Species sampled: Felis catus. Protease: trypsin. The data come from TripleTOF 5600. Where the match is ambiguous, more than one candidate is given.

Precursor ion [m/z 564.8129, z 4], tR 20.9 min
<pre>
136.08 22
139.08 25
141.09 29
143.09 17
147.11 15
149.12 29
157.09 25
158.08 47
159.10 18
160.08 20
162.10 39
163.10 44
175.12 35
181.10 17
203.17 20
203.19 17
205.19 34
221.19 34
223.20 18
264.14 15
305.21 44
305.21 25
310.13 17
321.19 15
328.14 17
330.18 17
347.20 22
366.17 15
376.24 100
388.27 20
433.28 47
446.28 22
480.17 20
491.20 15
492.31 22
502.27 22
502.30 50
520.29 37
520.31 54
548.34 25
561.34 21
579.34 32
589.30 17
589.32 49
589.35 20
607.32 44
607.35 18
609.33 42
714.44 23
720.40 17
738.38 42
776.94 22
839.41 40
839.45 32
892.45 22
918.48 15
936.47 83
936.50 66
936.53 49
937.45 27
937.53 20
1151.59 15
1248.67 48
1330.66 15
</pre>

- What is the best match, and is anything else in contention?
  [iTRAQ8plex]-AGSSPPSK[iTRAQ8plex]PTEYVTAR
Est. probability: 99%

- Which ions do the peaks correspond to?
  - 376.24: b1
- 936.47: y8
- 520.31: b3
- 502.30: b3-H2O
- 589.32: b4-H2O
- 433.28: b2
- 738.38: y6
- 609.33: y5
- 175.12: y1
- 714.44: PPSK[iTRAQ8plex] internal
- 136.08: immonium Y
- 347.20: y3
- 492.31: a3
- 776.94: y11^2
- 446.28: y4
- 330.18: y3-NH3
- 918.48: y8-H2O

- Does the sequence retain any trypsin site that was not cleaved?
  No.